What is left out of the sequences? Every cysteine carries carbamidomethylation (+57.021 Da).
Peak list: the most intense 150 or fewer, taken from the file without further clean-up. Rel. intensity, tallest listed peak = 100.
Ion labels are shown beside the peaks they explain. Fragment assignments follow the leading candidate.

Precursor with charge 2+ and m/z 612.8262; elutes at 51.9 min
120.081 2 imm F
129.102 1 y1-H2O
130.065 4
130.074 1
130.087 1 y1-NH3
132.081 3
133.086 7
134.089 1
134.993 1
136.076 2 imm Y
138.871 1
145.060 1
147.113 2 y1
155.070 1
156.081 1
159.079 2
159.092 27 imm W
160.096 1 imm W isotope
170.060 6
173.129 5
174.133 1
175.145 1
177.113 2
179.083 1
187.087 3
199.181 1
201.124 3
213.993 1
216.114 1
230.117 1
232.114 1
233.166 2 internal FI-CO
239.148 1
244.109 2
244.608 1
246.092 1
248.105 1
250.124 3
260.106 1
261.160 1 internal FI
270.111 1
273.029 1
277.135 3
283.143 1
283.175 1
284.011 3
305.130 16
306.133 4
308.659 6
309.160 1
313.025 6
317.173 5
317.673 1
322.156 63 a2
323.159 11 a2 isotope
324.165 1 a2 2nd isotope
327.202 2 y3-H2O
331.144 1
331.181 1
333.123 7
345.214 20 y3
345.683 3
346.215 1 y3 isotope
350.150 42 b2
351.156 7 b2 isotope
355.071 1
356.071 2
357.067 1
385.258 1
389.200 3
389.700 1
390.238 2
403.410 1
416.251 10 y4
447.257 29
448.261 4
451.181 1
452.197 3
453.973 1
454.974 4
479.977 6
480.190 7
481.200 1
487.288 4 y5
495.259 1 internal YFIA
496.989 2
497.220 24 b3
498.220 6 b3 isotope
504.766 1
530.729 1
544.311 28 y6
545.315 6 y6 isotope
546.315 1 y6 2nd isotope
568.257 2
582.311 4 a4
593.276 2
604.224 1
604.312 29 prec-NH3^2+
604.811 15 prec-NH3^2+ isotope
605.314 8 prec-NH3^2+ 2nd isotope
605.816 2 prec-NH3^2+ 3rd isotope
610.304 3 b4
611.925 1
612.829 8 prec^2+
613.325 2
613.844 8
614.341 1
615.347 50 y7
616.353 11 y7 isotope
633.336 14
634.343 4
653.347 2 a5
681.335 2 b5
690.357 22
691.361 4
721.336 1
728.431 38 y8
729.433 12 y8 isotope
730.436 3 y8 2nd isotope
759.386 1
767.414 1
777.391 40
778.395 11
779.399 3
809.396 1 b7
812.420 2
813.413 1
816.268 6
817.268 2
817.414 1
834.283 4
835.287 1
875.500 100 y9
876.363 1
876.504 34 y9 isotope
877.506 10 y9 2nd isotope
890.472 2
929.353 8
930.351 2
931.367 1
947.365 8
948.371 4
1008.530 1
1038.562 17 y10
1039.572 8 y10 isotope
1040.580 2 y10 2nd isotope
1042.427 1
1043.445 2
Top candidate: WYFIAGAAPTK - high, 99%
Modifications: none
Formula: C61H85N13O14
Monoisotopic mass: 1223.6339 Da
Precursor error: +3.2 ppm
Protein's organism: Homo sapiens

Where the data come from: The sample was prepared from Homo sapiens. Precursor fragmentation: HCD.